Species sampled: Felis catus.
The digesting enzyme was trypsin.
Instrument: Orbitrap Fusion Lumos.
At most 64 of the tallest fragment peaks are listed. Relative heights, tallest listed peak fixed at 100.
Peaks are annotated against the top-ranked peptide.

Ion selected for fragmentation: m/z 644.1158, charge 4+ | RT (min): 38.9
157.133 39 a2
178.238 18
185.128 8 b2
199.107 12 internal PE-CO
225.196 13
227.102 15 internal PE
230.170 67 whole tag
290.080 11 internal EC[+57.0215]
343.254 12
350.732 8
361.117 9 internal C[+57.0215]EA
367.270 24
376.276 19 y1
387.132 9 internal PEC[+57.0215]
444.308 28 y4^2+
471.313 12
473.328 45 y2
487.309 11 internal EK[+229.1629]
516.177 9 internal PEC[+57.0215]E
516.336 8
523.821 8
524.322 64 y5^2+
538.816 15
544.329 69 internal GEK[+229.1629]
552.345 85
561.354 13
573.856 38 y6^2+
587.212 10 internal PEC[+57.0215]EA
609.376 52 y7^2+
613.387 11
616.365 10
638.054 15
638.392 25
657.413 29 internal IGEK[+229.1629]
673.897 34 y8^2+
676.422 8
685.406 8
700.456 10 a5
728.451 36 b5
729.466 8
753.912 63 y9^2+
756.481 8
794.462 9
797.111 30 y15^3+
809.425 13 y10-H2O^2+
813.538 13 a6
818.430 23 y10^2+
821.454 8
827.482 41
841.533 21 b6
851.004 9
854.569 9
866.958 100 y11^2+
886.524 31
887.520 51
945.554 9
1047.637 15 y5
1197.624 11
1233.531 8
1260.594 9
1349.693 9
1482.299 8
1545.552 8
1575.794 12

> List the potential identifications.
#1 AIGEK[+229.1629]LPEC[+57.0215]EAVC[+57.0215]GK[+229.1629]PK[+229.1629], 99%

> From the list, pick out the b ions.
b2, b5 and b6.